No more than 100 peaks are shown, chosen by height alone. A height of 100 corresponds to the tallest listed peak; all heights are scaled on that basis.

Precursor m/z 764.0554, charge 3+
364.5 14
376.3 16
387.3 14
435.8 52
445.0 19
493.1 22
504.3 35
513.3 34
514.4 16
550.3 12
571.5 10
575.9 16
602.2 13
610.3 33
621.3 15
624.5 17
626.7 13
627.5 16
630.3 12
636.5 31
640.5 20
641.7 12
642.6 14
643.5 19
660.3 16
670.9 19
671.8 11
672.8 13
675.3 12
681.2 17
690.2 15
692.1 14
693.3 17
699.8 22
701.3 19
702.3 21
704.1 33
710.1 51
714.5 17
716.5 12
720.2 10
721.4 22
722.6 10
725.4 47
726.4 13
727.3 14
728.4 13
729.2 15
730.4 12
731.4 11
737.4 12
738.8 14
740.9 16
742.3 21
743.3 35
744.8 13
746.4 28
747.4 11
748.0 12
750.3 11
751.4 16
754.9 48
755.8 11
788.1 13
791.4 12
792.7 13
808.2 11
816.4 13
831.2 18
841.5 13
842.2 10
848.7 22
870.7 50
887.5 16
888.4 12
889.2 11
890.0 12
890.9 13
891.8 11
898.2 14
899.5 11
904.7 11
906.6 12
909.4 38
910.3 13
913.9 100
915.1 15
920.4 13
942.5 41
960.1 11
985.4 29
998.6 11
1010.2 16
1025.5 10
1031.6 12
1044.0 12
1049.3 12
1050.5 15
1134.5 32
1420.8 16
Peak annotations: a2 or y6^2 = 387.3, y7^2 = 435.8, b4-NH3 = 610.3, y10^2 = 624.5, b4 = 627.5, y5 = 636.5, y12^2 = 725.4, b6 = 841.5, y7 = 870.7, b14^2 = 909.4, b7 = 942.5, y8 = 985.4, y9 = 1134.5, b11 = 1420.8
Match: (+229.16)-NAVIVDTTIC(+45.99)DPHYNLAR (very high)
Modifications: a TMT 6/10/11-plex tag on the N-terminus and methylthio (MMTS) blocking on C10 | Chemical formula: C96[13C]4H161N26[15N]O30S2 | Mass error: -0.2 ppm | Explained intensity: 23% | Bond coverage: 9 of 17 | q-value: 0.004 | Protein's organism: Homo sapiens | Residues the ladder does not order: N1-I4, V5-D6, P12-H13, N15-R18

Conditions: The specimen is from Homo sapiens. Proteolysis was carried out with trypsin. Acquisition details: instrument Orbitrap Fusion Lumos, fragmentation CID. Fragments were measured at unit resolution, so match them within 0.5 m/z.